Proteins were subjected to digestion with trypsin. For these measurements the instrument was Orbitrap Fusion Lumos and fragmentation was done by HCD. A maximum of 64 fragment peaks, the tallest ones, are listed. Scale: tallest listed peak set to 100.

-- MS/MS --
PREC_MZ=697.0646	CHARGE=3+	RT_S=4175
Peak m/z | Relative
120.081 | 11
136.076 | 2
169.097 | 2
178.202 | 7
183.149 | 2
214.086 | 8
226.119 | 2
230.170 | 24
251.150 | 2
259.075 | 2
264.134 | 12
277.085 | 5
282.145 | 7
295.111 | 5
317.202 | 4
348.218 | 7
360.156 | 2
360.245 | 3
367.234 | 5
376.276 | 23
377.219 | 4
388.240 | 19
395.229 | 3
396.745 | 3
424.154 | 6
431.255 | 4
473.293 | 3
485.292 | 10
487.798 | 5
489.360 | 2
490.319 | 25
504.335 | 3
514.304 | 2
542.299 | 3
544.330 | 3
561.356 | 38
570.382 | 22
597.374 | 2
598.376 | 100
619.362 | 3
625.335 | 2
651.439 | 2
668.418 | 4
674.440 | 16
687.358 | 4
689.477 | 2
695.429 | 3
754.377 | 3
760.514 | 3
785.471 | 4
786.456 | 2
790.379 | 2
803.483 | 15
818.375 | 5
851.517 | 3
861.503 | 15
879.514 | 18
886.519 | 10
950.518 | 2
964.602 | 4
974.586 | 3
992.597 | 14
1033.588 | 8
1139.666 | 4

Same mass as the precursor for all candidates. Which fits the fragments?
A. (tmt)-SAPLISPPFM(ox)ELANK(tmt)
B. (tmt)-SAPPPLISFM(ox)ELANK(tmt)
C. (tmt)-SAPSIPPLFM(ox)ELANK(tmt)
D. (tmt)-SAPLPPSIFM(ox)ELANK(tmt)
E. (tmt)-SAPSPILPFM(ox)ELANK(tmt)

Answer D: (tmt)-SAPLPPSIFM(ox)ELANK(tmt). Totals of matched b and y ions: 12 for A, 11 for B, 12 for C, 14 for D and 11 for E.

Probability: 0.99
Annotation:
y1: 376.276
y2: 490.319
y3: 561.356
y4: 674.440
y5: 803.483
y6: 950.518
b1: 317.202
b2: 388.240
b3: 485.292
b4: 598.376
b5: 695.429
b7: 879.514
b8: 992.597
b9: 1139.666
y2-17: 473.293
y3-17: 544.330
y5-18: 785.471
y5-17: 786.456
y6-64: 886.519
y7-64: 1033.588
b7-18: 861.503
b8-18: 974.586
a2: 360.245
a4: 570.382
a7: 851.517
a8: 964.602
internal AP: 169.097
internal M(ox)E-18: 259.075
internal PPS-18: 264.134
internal M(ox)E: 277.085
internal PPS: 282.145
internal FM(ox): 295.111
internal LPPS: 395.229
internal FM(ox)E: 424.154
internal PPSIF: 542.299
immonium F: 120.081
tag ion: 230.170